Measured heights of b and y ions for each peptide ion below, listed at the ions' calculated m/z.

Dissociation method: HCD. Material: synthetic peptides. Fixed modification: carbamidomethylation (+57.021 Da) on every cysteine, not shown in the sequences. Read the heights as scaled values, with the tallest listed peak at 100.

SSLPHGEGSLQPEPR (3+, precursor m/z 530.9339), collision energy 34
1. 175.071   3 b2
2. 175.119   12 y1
3. 249.637   16 y4²⁺
4. 272.172   44 y2
5. 401.214   4 y3
6. 483.238   2 b10²⁺
7. 498.267   100 y4
8. 522.267   7 b5
9. 579.289   2 b6
10. 626.326   12 y5
11. 652.323   3 y12²⁺
12. 660.315   7 b13²⁺
13. 708.331   5 b7
14. 765.353   5 b8
15. 852.385   18 b9
16. 965.469   8 b10
17. 1093.527   2 b11

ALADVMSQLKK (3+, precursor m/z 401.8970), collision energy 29
1. 147.113   18 y1
2. 185.128   41 b2
3. 256.166   3 b3
4. 275.208   18 y2
5. 302.195   2 y5²⁺
6. 367.715   11 y6²⁺
7. 388.292   9 y3
8. 417.249   37 y7²⁺
9. 470.261   2 b5
10. 474.763   31 y8²⁺
11. 510.281   57 y9²⁺
12. 516.350   7 y4
13. 566.823   10 y10²⁺
14. 603.382   70 y5
15. 734.423   100 y6
16. 833.491   31 y7
17. 948.518   19 y8
18. 1019.555   4 y9

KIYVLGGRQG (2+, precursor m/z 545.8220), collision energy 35
1. 204.098   3 y2
2. 242.186   23 b2
3. 294.167   1 y6²⁺
4. 360.199   1 y3
5. 405.250   9 b3
6. 417.220   6 y4
7. 444.277   1 b8²⁺
8. 474.242   50 y5
9. 504.318   5 b4
10. 587.326   58 y6
11. 617.402   3 b5
12. 686.394   36 y7
13. 849.458   100 y8
14. 962.542   26 y9